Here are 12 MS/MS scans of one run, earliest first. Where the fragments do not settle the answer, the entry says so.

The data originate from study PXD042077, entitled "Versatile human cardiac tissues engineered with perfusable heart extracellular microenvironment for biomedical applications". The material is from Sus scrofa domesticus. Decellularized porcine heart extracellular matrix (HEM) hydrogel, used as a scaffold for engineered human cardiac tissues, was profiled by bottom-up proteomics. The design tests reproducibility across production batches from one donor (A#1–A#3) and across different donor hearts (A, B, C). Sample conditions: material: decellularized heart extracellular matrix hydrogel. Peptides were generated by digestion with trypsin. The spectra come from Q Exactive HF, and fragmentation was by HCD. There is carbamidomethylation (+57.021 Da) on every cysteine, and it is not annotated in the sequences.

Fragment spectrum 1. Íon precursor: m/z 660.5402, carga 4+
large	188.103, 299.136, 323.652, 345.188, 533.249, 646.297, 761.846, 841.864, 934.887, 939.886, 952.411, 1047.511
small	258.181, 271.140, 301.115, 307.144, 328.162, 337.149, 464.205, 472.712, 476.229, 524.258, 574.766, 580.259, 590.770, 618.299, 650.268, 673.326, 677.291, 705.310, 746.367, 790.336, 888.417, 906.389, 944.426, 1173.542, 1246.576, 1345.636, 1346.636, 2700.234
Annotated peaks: none
Peptide candidates: no confident match

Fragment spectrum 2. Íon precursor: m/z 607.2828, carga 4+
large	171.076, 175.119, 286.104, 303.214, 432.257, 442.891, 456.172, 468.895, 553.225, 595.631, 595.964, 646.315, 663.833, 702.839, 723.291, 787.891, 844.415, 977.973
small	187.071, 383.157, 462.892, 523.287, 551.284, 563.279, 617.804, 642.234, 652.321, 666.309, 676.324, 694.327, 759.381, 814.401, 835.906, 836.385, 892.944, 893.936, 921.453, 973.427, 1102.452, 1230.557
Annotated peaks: none
Peptide candidates: no reliable match

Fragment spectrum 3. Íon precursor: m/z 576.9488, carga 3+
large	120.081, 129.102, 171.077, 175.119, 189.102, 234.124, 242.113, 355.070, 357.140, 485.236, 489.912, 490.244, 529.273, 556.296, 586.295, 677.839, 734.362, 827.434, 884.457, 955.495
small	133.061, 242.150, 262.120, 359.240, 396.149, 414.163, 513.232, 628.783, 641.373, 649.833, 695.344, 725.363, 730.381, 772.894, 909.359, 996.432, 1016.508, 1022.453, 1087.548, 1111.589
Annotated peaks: 175.12: y1, 730.38: b7, 827.43: b8, 884.46: b9, 955.50: b10, 485.24: b5-NH3
Peptide candidates: {"AKSSQLDPGAPASPSCR": "about even, 55%"}

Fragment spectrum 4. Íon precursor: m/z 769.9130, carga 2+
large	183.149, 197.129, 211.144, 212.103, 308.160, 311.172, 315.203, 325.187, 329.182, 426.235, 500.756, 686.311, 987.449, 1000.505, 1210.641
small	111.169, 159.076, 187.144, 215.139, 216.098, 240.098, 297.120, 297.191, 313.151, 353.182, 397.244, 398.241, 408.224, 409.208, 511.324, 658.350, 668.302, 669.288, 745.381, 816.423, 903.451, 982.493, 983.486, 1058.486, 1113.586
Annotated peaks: 315.20: y3, 658.35: y7, 745.38: y8, 816.42: y9, 903.45: y10, 1000.51: y11, 500.76: y11^2, 1113.59: y12, 1210.64: y13, 215.14: b2, 329.18: b3, 426.24: b4, 297.19: y3-H2O, 982.49: y11-H2O, 983.49: y11-NH3, 197.13: b2-H2O, 311.17: b3-H2O, 408.22: b4-H2O, 409.21: b4-NH3, 187.14: a2, 398.24: a4, 159.08: int SA, 183.15: int PL-CO, 211.14: int PL, 212.10: int NP, 216.10: int TN, 313.15: int TNP, 325.19: int NPL
Peptide candidates: {"ITNPLPSASGTNAPAK": "almost certain, 99%"}
Molecular formula: C66H111N19O23

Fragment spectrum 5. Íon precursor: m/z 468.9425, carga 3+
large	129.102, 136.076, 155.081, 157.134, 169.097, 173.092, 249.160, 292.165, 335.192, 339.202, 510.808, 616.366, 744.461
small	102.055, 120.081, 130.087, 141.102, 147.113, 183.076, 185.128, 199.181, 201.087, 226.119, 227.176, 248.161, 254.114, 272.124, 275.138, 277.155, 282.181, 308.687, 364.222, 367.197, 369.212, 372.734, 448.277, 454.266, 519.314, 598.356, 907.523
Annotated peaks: 147.11: y1, 248.16: y2, 335.19: y3, 448.28: y4, 519.31: y5, 616.37: y6, 308.69: y6^2, 744.46: y7, 372.73: y7^2, 907.52: y8, 454.27: y8^2, 510.81: y9^2, 201.09: b2, 272.12: b3, 129.10: y1-H2O, 130.09: y1-NH3, 598.36: y6-H2O, 364.22: y7-NH3^2, 183.08: b2-H2O, 254.11: b3-H2O, 367.20: b4-H2O, 102.06: a1, 173.09: a2, 141.10: int PA-CO, 157.13: int AI-CO, 169.10: int PA, 185.13: int AI, 199.18: int IL-CO, 227.18: int IL, 249.16: int LY-CO, 277.16: int LY, 282.18: int PAI, 292.17: int YK, 369.21: int PAIS, 136.08: imm(Y)
Peptide candidates: {"EAAILYKPAISTK": "almost certain, 99%"}
Molecular formula: C65H109N15O19

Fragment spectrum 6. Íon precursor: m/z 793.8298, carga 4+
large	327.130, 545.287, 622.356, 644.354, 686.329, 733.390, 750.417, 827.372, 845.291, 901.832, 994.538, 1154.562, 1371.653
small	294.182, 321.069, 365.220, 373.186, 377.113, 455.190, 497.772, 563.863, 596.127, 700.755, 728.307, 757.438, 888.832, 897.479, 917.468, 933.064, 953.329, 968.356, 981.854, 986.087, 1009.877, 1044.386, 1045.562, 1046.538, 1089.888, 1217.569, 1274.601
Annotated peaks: 294.18: y2, 365.22: y3, 622.36: y6, 750.42: y7, 897.48: y8, 994.54: y9, 497.77: y9^2, 1154.56: y10, 986.09: y25^3, 377.11: b3, 953.33: b16^2, 1009.88: b17^2, 1089.89: b18^2, 733.39: y7-NH3, 373.19: int PFQ, 596.13: int CCCD
Peptide candidates: {"SECCCDGGRGWGPHCEICPFQGTVAFK": "highly likely, 90%"}
Molecular formula: C132H194N40O42S5

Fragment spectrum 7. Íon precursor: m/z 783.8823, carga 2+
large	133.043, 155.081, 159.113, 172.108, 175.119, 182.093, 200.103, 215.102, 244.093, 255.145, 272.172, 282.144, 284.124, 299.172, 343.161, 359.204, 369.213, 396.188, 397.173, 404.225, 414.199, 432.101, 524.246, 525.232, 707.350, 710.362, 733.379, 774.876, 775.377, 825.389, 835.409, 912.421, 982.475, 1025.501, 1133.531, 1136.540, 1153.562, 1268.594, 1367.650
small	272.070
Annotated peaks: none
Peptide candidates: unknown

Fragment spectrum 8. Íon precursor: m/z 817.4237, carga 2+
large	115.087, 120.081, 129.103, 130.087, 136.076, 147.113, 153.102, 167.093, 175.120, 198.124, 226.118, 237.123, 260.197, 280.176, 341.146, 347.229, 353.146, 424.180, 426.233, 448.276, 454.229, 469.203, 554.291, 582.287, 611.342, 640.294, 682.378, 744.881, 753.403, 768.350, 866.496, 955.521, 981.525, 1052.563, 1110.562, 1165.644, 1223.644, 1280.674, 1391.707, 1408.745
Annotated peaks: none
Peptide candidates: unidentified

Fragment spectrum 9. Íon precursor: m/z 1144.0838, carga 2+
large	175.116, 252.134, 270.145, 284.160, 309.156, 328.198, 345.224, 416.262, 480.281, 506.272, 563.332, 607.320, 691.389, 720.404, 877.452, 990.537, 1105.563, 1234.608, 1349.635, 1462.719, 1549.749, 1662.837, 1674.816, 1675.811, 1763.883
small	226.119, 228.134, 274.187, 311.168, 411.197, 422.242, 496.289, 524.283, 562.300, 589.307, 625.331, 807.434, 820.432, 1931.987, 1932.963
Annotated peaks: 274.19: y2, 345.22: y3, 416.26: y4, 563.33: y5, 691.39: y6, 820.43: y7, 877.45: y8, 990.54: y9, 1105.56: y10, 1234.61: y11, 1349.64: y12, 1462.72: y13, 1549.75: y14, 1662.84: y15, 1763.88: y16, 1931.99: y18, 228.13: b3, 524.28: b7, 625.33: b8, 328.20: y3-NH3, 506.27: b7-H2O, 607.32: b8-H2O, 720.40: b9-H2O, 807.43: b10-H2O, 496.29: a7, 226.12: int AGP, 252.13: int PAT-H2O, 270.15: int PAT
Peptide candidates: {"LGGAGPATLSIDEDIGEQFAAVR": "almost certain, 99%"}
Molecular formula: C99H159N27O35

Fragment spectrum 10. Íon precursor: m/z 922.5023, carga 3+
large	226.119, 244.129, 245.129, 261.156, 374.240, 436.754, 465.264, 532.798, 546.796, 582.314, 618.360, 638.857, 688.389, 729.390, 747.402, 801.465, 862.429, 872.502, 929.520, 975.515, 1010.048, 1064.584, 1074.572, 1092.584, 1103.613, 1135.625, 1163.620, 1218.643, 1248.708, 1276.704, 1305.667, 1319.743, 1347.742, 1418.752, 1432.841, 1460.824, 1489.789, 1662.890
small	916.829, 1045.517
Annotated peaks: 261.16: y2, 374.24: y3, 618.36: y5, 747.40: y6, 862.43: y7, 975.52: y8, 1103.61: y9, 1218.64: y10, 1305.67: y11, 1418.75: y12, 1489.79: y13, 801.47: b7, 872.50: b8, 436.75: b8^2, 929.52: b9, 465.26: b9^2, 1092.58: b10, 546.80: b10^2, 1163.62: b11, 582.31: b11^2, 1276.70: b12, 638.86: b12^2, 1347.74: b13, 1460.82: b14, 1662.89: b16, 1010.05: b19^2, 1074.57: b20^2, 244.13: y2-NH3, 729.39: y6-H2O, 1064.58: a10, 1135.63: a11, 1248.71: a12, 1319.74: a13, 916.83: precursor-NH3^3, 245.13: int PF
Peptide candidates: {"RPYTVAIAGYALALSDKLDEPFLNK": "almost certain, 99%"}
Molecular formula: C128H201N31O37

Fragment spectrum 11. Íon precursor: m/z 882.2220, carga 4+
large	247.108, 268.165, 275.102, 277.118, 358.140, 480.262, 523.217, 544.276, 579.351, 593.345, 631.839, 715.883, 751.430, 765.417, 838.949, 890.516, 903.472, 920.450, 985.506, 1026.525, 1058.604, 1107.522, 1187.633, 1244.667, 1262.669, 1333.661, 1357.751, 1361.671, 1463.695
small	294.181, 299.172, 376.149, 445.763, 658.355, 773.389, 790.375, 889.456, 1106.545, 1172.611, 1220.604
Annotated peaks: none
Peptide candidates: not identified

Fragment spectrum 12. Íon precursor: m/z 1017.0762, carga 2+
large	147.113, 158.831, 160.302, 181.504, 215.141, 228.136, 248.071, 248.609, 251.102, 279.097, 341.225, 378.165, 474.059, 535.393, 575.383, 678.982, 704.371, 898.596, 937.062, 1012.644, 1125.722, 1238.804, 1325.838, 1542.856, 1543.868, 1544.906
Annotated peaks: 147.11: y1, 898.60: y8, 1012.64: y9, 1125.72: y10, 1238.80: y11, 1325.84: y12, 279.10: b2, 378.17: b3, 251.10: a2, 215.14: int LT, 248.07: int CS
Peptide candidates: {"DYVLGCSILNPLLTLLTK": "almost certain, 99%"}
Molecular formula: C93H157N21O27S